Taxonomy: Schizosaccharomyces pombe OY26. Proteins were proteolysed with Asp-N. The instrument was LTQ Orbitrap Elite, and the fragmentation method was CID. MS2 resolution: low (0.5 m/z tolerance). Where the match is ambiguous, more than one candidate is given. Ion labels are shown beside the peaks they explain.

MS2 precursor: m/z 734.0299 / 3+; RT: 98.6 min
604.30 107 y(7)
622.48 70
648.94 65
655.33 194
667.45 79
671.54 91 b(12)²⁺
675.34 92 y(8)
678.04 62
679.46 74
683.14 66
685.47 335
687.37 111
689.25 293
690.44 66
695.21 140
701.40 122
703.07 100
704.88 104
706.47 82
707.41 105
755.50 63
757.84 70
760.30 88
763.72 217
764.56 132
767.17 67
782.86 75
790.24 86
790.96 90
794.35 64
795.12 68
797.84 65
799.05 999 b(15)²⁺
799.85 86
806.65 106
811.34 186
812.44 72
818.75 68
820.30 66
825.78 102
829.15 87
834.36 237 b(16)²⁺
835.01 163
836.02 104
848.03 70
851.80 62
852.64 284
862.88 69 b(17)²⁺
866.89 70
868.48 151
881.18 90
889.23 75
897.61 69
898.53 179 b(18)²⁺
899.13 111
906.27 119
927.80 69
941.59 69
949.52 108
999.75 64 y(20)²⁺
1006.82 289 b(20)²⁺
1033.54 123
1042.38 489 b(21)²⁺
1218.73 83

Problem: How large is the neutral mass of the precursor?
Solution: 2199.068 Da, i.e. (m/z − 1.00728) × 3.

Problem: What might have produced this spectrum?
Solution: DSPNEISAIREEALAAGATDAV (99%)

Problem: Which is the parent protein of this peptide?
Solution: C-1-tetrahydrofolate synthase, cytoplasmic (SPBC839.16, Q8WZJ7), residues 764 to 785.

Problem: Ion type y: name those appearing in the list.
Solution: y7, y8 and y20.

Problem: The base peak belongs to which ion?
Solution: m/z 799.05 is labelled b(15)²⁺, which refers to the first 15 residues (DSPNEISAIREEALA), charge 2+.